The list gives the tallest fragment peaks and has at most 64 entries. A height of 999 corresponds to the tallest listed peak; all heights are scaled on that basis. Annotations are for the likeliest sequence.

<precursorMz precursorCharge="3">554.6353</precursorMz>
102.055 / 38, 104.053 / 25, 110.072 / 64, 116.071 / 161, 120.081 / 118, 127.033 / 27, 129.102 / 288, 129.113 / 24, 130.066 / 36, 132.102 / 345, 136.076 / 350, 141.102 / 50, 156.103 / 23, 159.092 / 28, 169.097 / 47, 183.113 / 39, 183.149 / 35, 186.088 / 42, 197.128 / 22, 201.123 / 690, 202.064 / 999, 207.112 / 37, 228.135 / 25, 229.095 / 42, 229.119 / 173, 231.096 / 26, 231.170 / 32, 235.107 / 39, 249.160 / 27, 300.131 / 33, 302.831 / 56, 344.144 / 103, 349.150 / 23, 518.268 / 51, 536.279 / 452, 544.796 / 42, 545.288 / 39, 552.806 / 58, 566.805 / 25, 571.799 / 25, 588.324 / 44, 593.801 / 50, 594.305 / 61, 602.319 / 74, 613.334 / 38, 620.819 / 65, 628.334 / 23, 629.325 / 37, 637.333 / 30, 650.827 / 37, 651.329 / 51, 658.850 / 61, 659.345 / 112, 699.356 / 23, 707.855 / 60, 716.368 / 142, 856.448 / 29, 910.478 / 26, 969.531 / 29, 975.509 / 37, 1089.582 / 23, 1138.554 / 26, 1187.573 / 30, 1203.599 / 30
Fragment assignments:
* 129.11 = immonium R
* 132.10 = y_1
* 136.08 = immonium Y
* 201.12 = a_2
* 229.12 = b_2
* 231.17 = y_2
* 300.13 = int ANN
* 344.14 = b_3
* 349.15 = int YAN
* 566.81 = b_9^2
* 593.80 = b_10-NH3^2
* 594.31 = b_10-NH3^2 iso1
* 602.32 = b_10^2
* 613.33 = b_5
* 650.83 = b_11-NH3^2
* 651.33 = b_11-NH3^2 iso1
* 659.35 = b_11^2
* 707.86 = b_12-NH3^2
* 716.37 = b_12^2
* 856.45 = b_7
* 969.53 = b_8
Peptide: DIDIRKDLYANNVL (confident)
Elemental formula: C73H120N20O24
Precursor mass error: +3.4 ppm
Intensity explained: 42%
Bond coverage: 10 of 13
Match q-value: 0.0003
Residues the ladder does not order: D1-I2, I4-R5, K6-D7

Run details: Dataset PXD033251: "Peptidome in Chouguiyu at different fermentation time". Source species: Siniperca chuatsi. The peptides under study were measured in the absence of a protease digestion step. The fragmentation method was HCD, and the measurements were made on Q Exactive HF.